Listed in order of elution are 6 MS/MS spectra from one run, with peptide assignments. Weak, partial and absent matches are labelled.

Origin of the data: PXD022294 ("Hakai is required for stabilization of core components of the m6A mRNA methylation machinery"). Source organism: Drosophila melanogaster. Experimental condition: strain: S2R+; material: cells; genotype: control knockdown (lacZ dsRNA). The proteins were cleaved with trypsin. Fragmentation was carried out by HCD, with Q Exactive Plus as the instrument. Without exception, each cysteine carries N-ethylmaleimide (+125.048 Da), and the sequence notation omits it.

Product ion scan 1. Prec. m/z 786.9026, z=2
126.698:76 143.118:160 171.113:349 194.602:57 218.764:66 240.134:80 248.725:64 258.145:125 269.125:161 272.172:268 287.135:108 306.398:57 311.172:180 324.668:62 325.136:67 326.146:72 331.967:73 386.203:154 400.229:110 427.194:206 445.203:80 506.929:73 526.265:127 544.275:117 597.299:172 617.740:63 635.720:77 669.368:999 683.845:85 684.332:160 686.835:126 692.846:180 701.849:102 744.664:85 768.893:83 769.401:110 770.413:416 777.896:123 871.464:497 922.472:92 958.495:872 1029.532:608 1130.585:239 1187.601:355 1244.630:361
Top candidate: no reliable match

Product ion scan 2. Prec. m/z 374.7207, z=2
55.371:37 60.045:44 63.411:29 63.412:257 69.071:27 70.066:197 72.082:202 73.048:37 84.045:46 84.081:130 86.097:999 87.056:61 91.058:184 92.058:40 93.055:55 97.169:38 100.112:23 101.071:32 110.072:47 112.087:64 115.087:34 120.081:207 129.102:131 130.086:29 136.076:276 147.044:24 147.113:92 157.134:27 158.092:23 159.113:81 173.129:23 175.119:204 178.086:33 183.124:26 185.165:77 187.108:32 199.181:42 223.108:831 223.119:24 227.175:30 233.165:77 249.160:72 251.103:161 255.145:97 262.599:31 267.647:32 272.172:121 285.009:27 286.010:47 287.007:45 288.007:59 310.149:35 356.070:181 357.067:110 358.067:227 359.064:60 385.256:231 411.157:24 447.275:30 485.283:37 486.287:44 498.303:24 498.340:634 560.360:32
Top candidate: unknown

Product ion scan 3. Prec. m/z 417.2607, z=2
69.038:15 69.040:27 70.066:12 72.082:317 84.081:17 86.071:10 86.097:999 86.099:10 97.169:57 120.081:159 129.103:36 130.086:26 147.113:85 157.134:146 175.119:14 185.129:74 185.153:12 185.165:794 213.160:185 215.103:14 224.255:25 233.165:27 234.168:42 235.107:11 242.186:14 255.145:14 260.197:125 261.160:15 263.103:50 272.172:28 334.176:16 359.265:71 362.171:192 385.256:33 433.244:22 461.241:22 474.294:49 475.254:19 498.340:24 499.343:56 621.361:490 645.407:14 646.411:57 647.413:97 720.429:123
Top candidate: LVFDVLK
Certainty: 98%
Modifications: none; Elemental formula: C41H68N8O10; Calculated mass: 832.5058 Da; From protein: Structural maintenance of chromosomes protein (SMC1, Q9VCD8); Protein's organism: Drosophila melanogaster; Order taken from the database: none
Assigned peaks: 147.11 [y1], 260.20 [y2], 359.27 [y3], 474.29 [y4], 621.36 [y5], 720.43 [y6], 213.16 [b2], 475.25 [b4], 129.10 [y1-H2O], 130.09 [y1-NH3], 242.19 [y2-H2O], 185.17 [a2], 215.10 [DV internal], 235.11 [FD-CO internal], 263.10 [FD internal], 362.17 [VFD internal], 461.24 [VFDV internal], 72.08 [imm V], 84.08 [imm K-NH3], 86.10 [imm L/I], 120.08 [imm F]

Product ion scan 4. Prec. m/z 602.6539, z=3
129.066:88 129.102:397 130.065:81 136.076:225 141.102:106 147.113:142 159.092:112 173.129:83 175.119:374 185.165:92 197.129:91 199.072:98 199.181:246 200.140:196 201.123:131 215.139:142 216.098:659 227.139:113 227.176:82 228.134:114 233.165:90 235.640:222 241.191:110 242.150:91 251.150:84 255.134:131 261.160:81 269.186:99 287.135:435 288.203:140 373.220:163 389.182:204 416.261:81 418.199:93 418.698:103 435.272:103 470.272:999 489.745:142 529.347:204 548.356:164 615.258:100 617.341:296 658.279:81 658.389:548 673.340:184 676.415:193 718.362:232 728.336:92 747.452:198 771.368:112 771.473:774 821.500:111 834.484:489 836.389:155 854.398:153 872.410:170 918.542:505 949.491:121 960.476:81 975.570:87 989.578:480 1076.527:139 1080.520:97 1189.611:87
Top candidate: QEREDLTVSAQLFLR picked at isotope +1
Certainty: 85%
Modifications: none; Elemental formula: C78H129N23O26; Calculated mass: 1803.9479 Da; Order taken from the database: Q1-D5
Assigned peaks: 175.12 [y1], 288.20 [y2], 435.27 [y3], 548.36 [y4], 676.42 [y5], 747.45 [y6], 834.48 [y7], 658.28 [b5], 771.37 [b6], 872.41 [b7], 854.40 [b7-H2O]

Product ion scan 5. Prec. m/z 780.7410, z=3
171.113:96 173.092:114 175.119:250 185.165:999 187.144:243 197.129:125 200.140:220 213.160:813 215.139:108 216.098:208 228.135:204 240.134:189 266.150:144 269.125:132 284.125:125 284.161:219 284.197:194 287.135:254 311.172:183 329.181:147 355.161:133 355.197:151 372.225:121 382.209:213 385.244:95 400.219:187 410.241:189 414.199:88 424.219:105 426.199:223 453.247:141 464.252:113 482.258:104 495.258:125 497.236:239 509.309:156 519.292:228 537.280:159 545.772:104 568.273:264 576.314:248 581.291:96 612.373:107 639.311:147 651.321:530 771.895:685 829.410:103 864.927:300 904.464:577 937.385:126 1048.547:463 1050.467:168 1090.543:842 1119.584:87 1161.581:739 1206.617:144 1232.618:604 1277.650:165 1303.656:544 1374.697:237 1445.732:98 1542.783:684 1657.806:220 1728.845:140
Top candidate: unknown

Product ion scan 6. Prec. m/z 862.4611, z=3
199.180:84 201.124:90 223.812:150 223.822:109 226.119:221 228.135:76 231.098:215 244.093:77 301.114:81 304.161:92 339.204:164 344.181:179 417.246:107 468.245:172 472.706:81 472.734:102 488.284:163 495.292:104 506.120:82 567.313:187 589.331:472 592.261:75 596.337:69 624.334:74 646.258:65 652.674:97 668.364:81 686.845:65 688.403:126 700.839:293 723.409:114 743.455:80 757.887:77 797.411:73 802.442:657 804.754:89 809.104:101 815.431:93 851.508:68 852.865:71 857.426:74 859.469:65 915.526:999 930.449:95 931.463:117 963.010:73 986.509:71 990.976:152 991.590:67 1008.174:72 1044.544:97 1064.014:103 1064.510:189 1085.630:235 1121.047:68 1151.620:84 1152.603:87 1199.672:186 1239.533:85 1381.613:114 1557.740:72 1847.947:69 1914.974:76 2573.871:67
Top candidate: no confident match